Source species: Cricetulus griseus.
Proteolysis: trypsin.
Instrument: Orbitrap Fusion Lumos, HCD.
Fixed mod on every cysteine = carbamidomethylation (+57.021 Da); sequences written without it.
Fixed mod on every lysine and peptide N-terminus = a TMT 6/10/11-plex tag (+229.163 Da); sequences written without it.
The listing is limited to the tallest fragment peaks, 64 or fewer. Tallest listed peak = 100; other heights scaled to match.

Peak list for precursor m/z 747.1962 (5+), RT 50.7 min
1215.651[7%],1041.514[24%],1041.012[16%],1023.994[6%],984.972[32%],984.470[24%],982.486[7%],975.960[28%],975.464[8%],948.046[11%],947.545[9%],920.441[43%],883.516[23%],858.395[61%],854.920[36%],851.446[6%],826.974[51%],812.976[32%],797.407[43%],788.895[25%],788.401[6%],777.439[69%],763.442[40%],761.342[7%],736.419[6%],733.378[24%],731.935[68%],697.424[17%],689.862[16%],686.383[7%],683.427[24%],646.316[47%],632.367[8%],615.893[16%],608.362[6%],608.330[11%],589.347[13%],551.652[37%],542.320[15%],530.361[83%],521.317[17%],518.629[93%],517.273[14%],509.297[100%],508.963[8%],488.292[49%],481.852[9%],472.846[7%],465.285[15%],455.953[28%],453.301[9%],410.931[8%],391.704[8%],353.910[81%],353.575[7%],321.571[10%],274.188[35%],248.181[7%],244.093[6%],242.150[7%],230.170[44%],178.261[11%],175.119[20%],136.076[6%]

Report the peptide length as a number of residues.
The peptide has 23 residues.

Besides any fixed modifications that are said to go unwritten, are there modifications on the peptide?
No, there is none to report.

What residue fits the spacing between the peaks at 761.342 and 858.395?
Observed 97.053, residue mass 97.053, matched to proline (P).

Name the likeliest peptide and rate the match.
{"KKNGNYCVLQMDQSYKPDENEVR": "99%"}

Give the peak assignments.
immonium Y (136.076), y(1) (175.119), whole tag (230.170), y(2) (274.188), b(2)^2 (472.846), y(4) (517.273), y(8)^2 (608.330), internal SYK (608.362), y(5) (646.316), y(9)^2 (689.862), y(10)^2 (733.378), internal QSYK (736.419), y(6) (761.342), y(11)-H2O^2 (788.401), y(11)-NH3^2 (788.895), y(11)^2 (797.407), y(12)^2 (854.920), y(7) (858.395), y(13)^2 (920.441), y(14)-H2O^2 (975.464), y(14)-NH3^2 (975.960), y(14)^2 (984.470), y(14)^2 M+1 (984.972), y(15)^2 (1041.012), y(15)^2 M+1 (1041.514), y(8) (1215.651)

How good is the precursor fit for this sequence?
Calculation gives m/z 747.1989, hence an error of -3.6 ppm.

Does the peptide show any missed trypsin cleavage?
Cleavage did not occur after K1 and K2; the total is 2.